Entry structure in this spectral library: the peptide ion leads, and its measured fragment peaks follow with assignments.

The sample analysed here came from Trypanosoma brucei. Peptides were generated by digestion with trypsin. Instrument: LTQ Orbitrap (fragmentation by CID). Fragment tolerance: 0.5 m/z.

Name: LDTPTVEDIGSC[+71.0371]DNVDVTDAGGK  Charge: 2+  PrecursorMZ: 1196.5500
369.23 16
379.42 15
548.26 30 y(6)
609.40 23 b(6)-H2O
643.38 15
655.45 16
762.34 32 y(8)
918.38 16
920.03 16
975.17 25
982.22 15
984.53 43 b(9)
985.42 16 b(9)+i
1023.15 30 y(20)-H2O^2
1031.99 22 y(20)^2
1032.64 34
1073.65 41 y(21)-H2O^2
1083.00 39
1110.78 16
1155.61 73
1169.94 17
1178.91 26
1247.45 31
1264.63 18 y(12)
1265.49 31
1283.89 21
1302.45 14 b(12)
1351.55 35 y(13)
1352.55 15 y(13)+i
1402.69 16
1408.71 100 y(14)
1409.53 21 y(14)+i
1521.64 57 y(15)
1531.51 23 b(14)
1630.75 23 b(15)
1631.74 22 b(15)+i
1748.72 14 y(17)-NH3
1765.60 17 y(17)
1826.65 46
1844.78 16 b(17)
Estimated confidence: good, 90%